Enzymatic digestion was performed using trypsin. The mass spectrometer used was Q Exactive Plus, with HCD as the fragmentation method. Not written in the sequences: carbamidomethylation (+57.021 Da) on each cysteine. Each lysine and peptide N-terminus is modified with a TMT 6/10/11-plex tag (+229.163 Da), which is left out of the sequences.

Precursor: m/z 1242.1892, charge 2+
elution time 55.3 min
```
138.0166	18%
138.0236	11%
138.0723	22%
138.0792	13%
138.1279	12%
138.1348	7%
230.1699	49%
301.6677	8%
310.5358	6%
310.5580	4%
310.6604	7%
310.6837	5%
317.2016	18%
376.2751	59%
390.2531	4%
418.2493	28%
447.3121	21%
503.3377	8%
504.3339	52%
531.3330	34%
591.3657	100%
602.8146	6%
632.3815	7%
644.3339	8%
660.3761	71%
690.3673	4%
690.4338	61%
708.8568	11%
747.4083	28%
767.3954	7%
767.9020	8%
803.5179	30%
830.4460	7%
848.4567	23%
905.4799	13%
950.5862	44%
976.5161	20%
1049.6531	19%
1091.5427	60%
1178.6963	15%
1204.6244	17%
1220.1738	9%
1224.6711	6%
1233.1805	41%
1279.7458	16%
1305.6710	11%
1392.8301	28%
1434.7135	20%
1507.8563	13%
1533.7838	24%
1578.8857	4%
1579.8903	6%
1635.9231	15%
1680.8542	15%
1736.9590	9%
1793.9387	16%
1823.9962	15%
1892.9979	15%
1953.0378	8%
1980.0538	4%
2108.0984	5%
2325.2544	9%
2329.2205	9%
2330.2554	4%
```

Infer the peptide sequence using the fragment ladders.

Taking the precursor at m/z 1242.1892 with its charge of 2+, we get a neutral mass of 2482.364 Da.

The y series is read from the C-terminus and starts from water plus a proton (19.018):
y1 376.2751: +357.2573 = K(+229.16)
y2 447.3121: +71.0370 = A
y3 504.3339: +57.0218 = G
y4 591.3657: +87.0318 = S
y5 690.4338: +99.0681 = V
y6 803.5179: +113.0841 = L/I
y7 950.5862: +147.0683 = F
y8 1049.6531: +99.0669 = V
y9 1178.6963: +129.0432 = E
y10 1279.7458: +101.0495 = T
y11 1392.8301: +113.0843 = L/I
y12 1507.8563: +115.0262 = D
y13 1578.8857: +71.0294 = A
y14 1635.9231: +57.0374 = G
y15 1736.9590: +101.0359 = T
y16 1823.9962: +87.0372 = S
y17 1953.0378: +129.0416 = E
Remainder from the last y ion to MH+: 530.33 = a gap, left open

The b-ion series, read from the N-terminus, with a start of 1.007 (one proton):
b1 317.2016: +316.1943 = S with the terminal +229.16
b2 418.2493: +101.0477 = T
b3 531.3330: +113.0837 = L/I
b4 660.3761: +129.0431 = E
b5 747.4083: +87.0322 = S
b6 848.4567: +101.0484 = T
b7 905.4799: +57.0232 = G
b8 976.5161: +71.0362 = A
b9 1091.5427: +115.0266 = D
b10 1204.6244: +113.0817 = L/I
b11 1305.6710: +101.0466 = T
b12 1434.7135: +129.0425 = E
b13 1533.7838: +99.0703 = V
b14 1680.8542: +147.0704 = F
b15 1793.9387: +113.0845 = L/I
b16 1892.9979: +99.0592 = V
b? 2108.0984: +215.1005 = possibly N + T, or Q + S (order not shown)
Remainder from the last b ion to MH+ minus water: 357.26 = K(+229.16)

The match is the peptide STLESTGADLTEVFIVSGAK. Its calculated mass is 2482.357 Da. Telling L from I takes more than these masses.

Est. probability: 99%
Interpreted peaks:
* 591.37 = y4+
* 660.38 = b4+
* 690.43 = y5+
* 1091.54 = b9+
* 376.28 = y1+
* 504.33 = y3+
* 230.17 = intact tag
* 950.59 = y7+
* 1233.18 = precursor-H2O++
* 531.33 = b3+
* 803.52 = y6+
* 418.25 = b2+
* 747.41 = b5+
* 1392.83 = y11+
* 1533.78 = b13+
* 848.46 = b6+
* 447.31 = y2+
* 1434.71 = b12+
* 976.52 = b8+
* 1049.65 = y8+
* 317.20 = b1+
* 1204.62 = b10+
* 1279.75 = y10+
* 1793.94 = b15+
* 1635.92 = y14+
* 1178.70 = y9+
* 1893.00 = b16+
* 1824.00 = y16+
* 1680.85 = b14+
* 905.48 = b7+
* 1507.86 = y12+
* 1305.67 = b11+
* 1736.96 = y15+
* 1953.04 = y17+
* 503.34 = a3+
* 632.38 = a4+
* 830.45 = b6-H2O+
* 1579.89 = y13+ isotope
* 2108.10 = b19+
* 390.25 = a2+
* 1578.89 = y13+